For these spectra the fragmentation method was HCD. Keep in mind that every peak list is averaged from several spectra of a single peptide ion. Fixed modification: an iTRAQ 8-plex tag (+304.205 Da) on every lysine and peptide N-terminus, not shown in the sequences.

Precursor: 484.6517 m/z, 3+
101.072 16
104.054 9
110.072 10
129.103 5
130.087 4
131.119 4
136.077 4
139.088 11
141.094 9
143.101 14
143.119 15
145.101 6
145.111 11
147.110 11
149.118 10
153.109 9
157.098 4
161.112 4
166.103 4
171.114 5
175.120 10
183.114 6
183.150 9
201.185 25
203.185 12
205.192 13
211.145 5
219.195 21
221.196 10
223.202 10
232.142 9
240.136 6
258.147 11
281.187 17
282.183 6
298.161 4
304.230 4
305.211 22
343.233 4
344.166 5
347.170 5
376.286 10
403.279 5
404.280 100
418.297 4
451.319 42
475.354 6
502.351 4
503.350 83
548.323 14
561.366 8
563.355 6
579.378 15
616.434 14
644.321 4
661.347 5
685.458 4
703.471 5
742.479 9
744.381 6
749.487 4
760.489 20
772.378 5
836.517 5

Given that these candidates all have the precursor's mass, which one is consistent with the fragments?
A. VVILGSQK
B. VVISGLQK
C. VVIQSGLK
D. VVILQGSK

Answer: B, VVISGLQK. The matched b and y ions number 6 for A, 9 for B, 5 for C and 5 for D.

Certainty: confident
Annotation: 451.319 -> y1, 579.378 -> y2, 749.487 -> y4, 836.517 -> y5, 404.280 -> b1, 503.350 -> b2, 616.434 -> b3, 703.471 -> b4, 760.489 -> b5, 561.366 -> y2-H2O, 685.458 -> b4-H2O, 742.479 -> b5-H2O, 376.286 -> a1, 475.354 -> a2, 143.119 -> internal GL-CO, 171.114 -> internal GL, 240.136 -> internal ISG-H2O, 258.147 -> internal ISG, 101.072 -> Q immonium, 305.211 -> tag ion